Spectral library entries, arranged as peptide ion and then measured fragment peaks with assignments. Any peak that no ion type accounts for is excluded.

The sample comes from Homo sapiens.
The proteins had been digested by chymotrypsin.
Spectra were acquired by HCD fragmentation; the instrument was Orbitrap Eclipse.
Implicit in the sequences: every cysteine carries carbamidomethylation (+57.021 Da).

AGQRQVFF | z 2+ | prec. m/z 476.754
BEGIN PEAKS
120.080 = 1000 (F immonium)
166.086 = 327 (y_1)
313.154 = 126 (y_2)
413.225 = 109 (b_4)
513.289 = 96 (a_5)
541.286 = 336 (b_5)
612.358 = 465 (a_6)
640.354 = 487 (b_6)
759.426 = 168 (a_7)
787.424 = 174 (b_7)
END PEAKS
Match probability: 99%

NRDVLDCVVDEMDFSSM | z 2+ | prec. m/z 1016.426
BEGIN PEAKS
120.080 = 534 (F immonium)
150.058 = 306 (y_1)
175.071 = 106 (SS internal)
215.102 = 133 (DV internal)
235.107 = 278 (FS internal)
237.090 = 327 (y_2)
245.077 = 409 (DE internal)
247.075 = 171 (MD internal)
254.124 = 127 (b_2-17)
263.102 = 198 (DF internal)
386.178 = 180 (b_3)
485.249 = 200 (b_4)
491.144 = 191 (DEMD internal)
598.331 = 333 (b_5)
713.359 = 1000 (b_6)
873.388 = 340 (b_7)
944.463 = 451 (a_8)
972.457 = 814 (b_8)
1043.534 = 407 (a_9)
1071.525 = 615 (b_9)
1186.547 = 606 (b_10)
1315.596 = 441 (b_11)
1561.655 = 509 (b_13)
1562.659 = 642 (b_13 M+1)
END PEAKS
Match probability: 99%

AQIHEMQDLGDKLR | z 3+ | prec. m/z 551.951
BEGIN PEAKS
175.119 = 214 (y_1)
183.076 = 164 (b_2-17)
200.103 = 369 (b_2)
351.219 = 332 (y_6^2+)
416.298 = 356 (y_3)
579.290 = 168 (b_5)
588.347 = 1000 (y_5)
671.333 = 455 (y_11^2+)
701.430 = 337 (y_6)
816.456 = 309 (y_7)
953.412 = 399 (b_8)
1075.554 = 185 (y_9)
1204.596 = 222 (y_10)
END PEAKS
Match probability: 99%

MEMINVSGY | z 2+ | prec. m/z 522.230
BEGIN PEAKS
136.075 = 597 (Y immonium)
182.081 = 1000 (y_1)
186.124 = 109 (NV-28 internal)
187.108 = 115 (VS internal)
214.119 = 119 (NV internal)
228.135 = 101 (IN internal)
233.096 = 117 (a_2)
239.103 = 615 (y_2)
261.091 = 470 (b_2)
326.136 = 126 (y_3)
359.176 = 137 (MIN internal)
392.133 = 340 (b_3)
505.216 = 106 (b_4)
619.263 = 140 (b_5)
718.333 = 92 (b_6)
END PEAKS
Match probability: 99%